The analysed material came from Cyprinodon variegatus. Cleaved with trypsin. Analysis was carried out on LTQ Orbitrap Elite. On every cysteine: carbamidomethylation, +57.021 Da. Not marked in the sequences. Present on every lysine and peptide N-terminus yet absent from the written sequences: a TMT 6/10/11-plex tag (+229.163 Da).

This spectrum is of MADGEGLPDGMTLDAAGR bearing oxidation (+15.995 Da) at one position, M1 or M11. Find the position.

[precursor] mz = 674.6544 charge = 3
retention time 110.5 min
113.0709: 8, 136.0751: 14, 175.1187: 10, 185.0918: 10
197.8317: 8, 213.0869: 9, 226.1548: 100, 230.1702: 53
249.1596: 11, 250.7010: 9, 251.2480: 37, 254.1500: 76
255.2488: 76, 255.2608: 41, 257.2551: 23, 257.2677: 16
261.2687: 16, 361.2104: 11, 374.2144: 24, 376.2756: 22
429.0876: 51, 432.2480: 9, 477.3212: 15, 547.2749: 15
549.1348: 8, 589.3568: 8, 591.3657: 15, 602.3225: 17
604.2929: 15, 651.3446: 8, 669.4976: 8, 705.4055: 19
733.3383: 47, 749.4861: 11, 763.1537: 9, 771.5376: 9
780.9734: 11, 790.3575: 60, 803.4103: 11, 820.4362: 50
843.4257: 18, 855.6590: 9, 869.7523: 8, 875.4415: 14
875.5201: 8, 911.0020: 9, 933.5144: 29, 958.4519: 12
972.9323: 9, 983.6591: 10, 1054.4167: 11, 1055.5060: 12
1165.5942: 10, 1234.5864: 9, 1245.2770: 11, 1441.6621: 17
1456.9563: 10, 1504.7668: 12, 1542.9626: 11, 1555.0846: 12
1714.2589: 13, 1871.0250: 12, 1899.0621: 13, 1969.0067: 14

The modification is placed on M11, which gives MADGEGLPDGM[Oxidation]TLDAAGR. Supporting ion data: b4 at 604.2929, b5 at 733.3383 and b6 at 790.3575. Fit: M11, not M1.

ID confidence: high, 99%
Ion assignments:
175.1187 y1
374.2144 y4
602.3225 y6
361.2104 b1
432.2480 b2
547.2749 b3
604.2929 b4
733.3383 b5
790.3575 b6
843.4257 y9-CH4SO
958.4519 y10-CH4SO
1055.5060 y11-CH4SO
230.1702 whole tag